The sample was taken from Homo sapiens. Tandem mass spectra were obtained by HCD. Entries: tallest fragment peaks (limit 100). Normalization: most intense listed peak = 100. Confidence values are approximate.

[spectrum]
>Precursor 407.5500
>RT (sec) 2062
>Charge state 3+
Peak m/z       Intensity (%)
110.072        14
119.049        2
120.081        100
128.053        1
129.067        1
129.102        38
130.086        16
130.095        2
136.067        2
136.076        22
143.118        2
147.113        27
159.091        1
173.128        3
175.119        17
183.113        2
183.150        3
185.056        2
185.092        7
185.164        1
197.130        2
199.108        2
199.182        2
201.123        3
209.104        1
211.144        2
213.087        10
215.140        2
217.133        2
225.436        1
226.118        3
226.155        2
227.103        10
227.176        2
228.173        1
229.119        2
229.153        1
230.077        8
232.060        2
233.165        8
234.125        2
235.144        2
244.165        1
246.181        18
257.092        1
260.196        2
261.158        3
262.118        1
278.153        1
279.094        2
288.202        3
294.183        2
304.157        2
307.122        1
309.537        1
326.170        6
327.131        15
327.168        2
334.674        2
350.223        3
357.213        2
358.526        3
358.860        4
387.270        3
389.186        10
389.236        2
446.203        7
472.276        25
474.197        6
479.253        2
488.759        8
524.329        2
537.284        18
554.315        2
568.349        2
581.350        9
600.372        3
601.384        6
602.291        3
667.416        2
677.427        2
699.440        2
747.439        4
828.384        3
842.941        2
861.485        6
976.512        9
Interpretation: FPDNFKPEVK (0.99)
Theoretical neutral mass: 1219.6237 Da
Matched intensity: 68%
Cleavages seen: 8 of 9
Protein match: Vasoactive intestinal polypeptide receptor 1 (VIPR1, P32241)
Location: 360-369
Taxon: Homo sapiens
Marked peaks:
- immonium F, 120.081
- y1-H2O, 129.102
- y1-NH3, 130.086
- y1, 147.113
- int(PD-CO), 185.092
- int(PE-CO), 199.108
- int(EV-CO), 201.123
- int(PD), 213.087
- a2, 217.133
- int(KP), 226.155
- int(PE), 227.103
- y2-H2O, 228.173
- int(EV), 229.119
- y2-NH3, 229.153
- int(DN), 230.077
- int(NF-CO), 234.125
- y2, 246.181
- int(NF), 262.118
- int(PEV), 326.170
- int(PDN), 327.131
- y3-H2O, 357.213
- y9+++, 358.526
- y9+++ isotope, 358.860
- a4, 446.203
- y4, 472.276
- b4, 474.197
- y8++, 488.759
- y9++, 537.284
- y5, 600.372
- int(PDNFK), 602.291
- y6, 747.439
- y7, 861.485
- y8, 976.512